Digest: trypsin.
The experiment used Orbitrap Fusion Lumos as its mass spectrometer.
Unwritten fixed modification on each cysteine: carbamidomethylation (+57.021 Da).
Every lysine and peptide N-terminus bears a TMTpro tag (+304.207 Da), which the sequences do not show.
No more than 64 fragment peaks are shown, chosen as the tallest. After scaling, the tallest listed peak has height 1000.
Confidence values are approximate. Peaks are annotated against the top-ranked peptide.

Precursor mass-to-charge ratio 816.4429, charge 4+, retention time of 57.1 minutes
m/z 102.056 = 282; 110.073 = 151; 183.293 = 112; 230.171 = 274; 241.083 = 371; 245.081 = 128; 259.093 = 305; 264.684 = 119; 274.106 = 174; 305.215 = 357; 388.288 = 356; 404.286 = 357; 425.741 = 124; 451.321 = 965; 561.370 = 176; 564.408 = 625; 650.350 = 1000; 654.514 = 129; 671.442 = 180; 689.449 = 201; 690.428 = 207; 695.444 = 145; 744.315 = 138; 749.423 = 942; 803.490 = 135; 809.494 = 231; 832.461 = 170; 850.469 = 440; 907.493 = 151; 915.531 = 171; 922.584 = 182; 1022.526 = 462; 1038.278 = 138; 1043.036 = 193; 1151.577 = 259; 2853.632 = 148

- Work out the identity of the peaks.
  y1 +K = 451.321, y2 +L = 564.408, y3 +M = 695.444, y4 +N = 809.494, y5 +I = 922.584, b1 +V = 404.286, b3 +MD = 650.350, b4 +V = 749.423, b5 +T = 850.469, b6 +G = 907.493, b7 +D = 1022.526, b8 +E = 1151.577, b5-H2O = 832.461, EE-H2O internal = 241.083, EE internal = 259.093, TGD internal = 274.106, KQ internal = 561.370, E immonium = 102.056, whole tag = 305.215

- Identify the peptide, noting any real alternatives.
  VMDVTGDEEEEIKQEINMLK, 99%

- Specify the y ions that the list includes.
  y1, y2, y3, y4 and y5.